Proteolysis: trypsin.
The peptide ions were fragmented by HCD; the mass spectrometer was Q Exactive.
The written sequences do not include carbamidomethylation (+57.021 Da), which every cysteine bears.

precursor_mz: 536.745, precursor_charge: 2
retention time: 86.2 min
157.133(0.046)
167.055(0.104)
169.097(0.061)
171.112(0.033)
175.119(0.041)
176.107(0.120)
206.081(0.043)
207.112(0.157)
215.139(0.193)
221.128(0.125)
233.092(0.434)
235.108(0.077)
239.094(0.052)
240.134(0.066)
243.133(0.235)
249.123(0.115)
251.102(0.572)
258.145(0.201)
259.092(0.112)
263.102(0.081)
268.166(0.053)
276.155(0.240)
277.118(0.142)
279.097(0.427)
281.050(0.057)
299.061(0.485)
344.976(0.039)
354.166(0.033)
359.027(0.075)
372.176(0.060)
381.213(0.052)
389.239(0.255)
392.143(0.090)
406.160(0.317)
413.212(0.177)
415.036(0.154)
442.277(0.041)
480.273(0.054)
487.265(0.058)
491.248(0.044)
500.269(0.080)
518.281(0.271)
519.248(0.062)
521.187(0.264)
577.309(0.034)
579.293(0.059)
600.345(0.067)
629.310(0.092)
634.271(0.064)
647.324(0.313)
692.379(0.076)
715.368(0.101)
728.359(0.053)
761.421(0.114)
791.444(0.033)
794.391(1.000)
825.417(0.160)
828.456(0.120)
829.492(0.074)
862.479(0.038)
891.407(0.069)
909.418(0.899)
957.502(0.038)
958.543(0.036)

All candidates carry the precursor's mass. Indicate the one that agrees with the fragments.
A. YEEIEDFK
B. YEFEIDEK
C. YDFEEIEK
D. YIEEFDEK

C, namely YDFEEIEK. b and y ions matched to peaks: 1 for A, 2 for B, 7 for C and 2 for D.

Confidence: 99%
Annotated peaks:
mz,ion
215.14,EI-CO internal
235.11,DF-CO internal
243.13,EI internal
249.12,FE-CO internal
251.10,a2
258.15,y2-H2O
259.09,EE internal
263.10,DF internal
276.16,y2
277.12,FE internal
279.10,b2
354.17,EEI-H2O internal
372.18,EEI internal
389.24,y3
392.14,DFE internal
406.16,FEE internal
500.27,y4-H2O
518.28,y4
519.25,FEEI internal
521.19,DFEE internal
629.31,y5-H2O
647.32,y5
794.39,y6
891.41,y7-H2O
909.42,y7